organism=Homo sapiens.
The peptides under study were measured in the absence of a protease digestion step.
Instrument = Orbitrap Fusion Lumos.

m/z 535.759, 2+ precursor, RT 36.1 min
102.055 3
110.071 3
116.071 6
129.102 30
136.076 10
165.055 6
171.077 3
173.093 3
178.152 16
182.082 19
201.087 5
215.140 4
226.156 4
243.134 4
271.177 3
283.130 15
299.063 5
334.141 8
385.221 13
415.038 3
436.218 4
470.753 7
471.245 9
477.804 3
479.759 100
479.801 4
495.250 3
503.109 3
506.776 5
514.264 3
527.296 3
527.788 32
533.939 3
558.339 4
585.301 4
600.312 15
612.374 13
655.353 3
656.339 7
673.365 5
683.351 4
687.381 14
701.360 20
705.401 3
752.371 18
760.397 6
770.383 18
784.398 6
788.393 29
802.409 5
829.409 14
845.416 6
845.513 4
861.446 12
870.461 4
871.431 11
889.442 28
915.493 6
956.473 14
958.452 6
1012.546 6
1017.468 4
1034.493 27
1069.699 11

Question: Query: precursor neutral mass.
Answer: 1069.503 Da; that is (m/z − 1.00728) times 2.

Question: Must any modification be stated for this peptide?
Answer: No reportable modification.

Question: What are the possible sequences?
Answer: {"RLDTNTSTY": "99%"}

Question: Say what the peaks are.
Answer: 136.076 [immonium Y]; 182.082 [y1]; 283.130 [y2]; 385.221 [b3]; 436.218 [b8-H2O++]; 600.312 [b5]; 673.365 [a6]; 683.351 [b6-H2O]; 701.360 [b6]; 760.397 [a7]; 770.383 [b7-H2O]; 788.393 [b7]; 861.446 [a8]; 871.431 [b8-H2O]; 889.442 [b8]
Probable co-eluting peptide: RLDEAAQRL [z=2] - 514.264 [b4]; 558.339 [y5]; 585.301 [b5]; 656.339 [b6]; 687.381 [y6]; 784.398 [b7]; 802.409 [y7]; 915.493 [y8]